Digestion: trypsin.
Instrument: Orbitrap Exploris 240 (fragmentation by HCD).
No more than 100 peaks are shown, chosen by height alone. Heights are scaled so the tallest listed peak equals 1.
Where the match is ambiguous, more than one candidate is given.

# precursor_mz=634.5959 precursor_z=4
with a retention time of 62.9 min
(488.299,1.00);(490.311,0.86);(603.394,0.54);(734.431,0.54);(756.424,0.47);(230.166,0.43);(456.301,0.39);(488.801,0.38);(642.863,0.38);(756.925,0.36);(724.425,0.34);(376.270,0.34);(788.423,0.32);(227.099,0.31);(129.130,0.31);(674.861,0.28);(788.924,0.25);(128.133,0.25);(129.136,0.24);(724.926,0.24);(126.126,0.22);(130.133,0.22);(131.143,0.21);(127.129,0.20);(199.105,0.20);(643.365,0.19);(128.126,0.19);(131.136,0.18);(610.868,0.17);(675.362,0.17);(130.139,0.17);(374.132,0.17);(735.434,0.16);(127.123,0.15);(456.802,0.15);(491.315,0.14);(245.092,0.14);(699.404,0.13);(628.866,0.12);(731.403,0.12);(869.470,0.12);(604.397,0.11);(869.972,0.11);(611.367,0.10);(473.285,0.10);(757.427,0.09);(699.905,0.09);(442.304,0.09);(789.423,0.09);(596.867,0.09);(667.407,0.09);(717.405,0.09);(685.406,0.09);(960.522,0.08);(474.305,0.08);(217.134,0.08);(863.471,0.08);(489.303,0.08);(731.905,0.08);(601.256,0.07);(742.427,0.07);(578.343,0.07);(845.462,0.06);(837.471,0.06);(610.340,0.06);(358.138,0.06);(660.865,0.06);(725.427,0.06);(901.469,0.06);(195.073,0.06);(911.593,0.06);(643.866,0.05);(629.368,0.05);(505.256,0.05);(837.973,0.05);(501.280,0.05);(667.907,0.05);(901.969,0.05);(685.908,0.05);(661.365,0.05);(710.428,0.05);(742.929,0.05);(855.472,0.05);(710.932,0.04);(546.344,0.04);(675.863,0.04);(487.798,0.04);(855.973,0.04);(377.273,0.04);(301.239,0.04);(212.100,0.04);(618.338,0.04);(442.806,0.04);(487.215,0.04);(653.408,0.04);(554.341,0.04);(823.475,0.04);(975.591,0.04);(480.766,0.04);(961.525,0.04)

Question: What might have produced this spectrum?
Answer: (tmt)-M(ox)QLK(tmt)PM(ox)EINPEMLNK(tmt)
Certainty: 99%
Competing matches: none in contention

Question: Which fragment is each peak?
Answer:
ion	m/z
tag reporter	126.126
tag reporter	127.123
tag reporter	127.129
tag reporter	128.126
tag reporter	128.133
tag reporter	129.130
tag reporter	129.136
tag reporter	130.133
tag reporter	130.139
tag reporter	131.136
tag reporter	131.143
int. PE-CO	199.105
int. NP	212.100
int. PE	227.099
tag ion	230.166
int. PM(ox)	245.092
int. PEM	358.138
int. PM(ox)E	374.132
y1+	376.270
y1+ 13C	377.273
y2-NH3+	473.285
y6++	480.766
int. PM(ox)EI	487.215
b4++	488.299
b4++ 13C	488.801
b4++ 13C2	489.303
y2+	490.311
y2+ 13C	491.315
b2+	505.256
b3-CH4SO+	554.341
int. PM(ox)EIN	601.256
y3+	603.394
y3+ 13C	604.397
b6++	610.340
b3+	618.338
b7++	674.861
b7++ 13C	675.362
b7++ 13C2	675.863
y4-NH3+	717.405
b8++	731.403
b8++ 13C	731.905
y4+	734.431
y4+ 13C	735.434
b9++	788.423
b9++ 13C	788.924
b9++ 13C2	789.423
y5-H2O+	845.462
y5+	863.471
b11++	901.469
b11++ 13C	901.969
b4-CH4SO+	911.593
y6+	960.522
y6+ 13C	961.525
b4+	975.591

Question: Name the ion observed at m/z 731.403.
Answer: m/z 731.403 is assigned as b8++, that is, the first 8 residues (MQLKPMEI), charge 2+.

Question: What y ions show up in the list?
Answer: y1, y2, y3, y4, y5 and y6.

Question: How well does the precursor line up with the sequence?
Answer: Calculation gives m/z 634.6043, hence an error of -13.2 ppm.

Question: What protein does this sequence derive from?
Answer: Ubiquitin carboxyl-terminal hydrolase isozyme L1 (Uchl1, Q9R0P9), residues 1 to 15.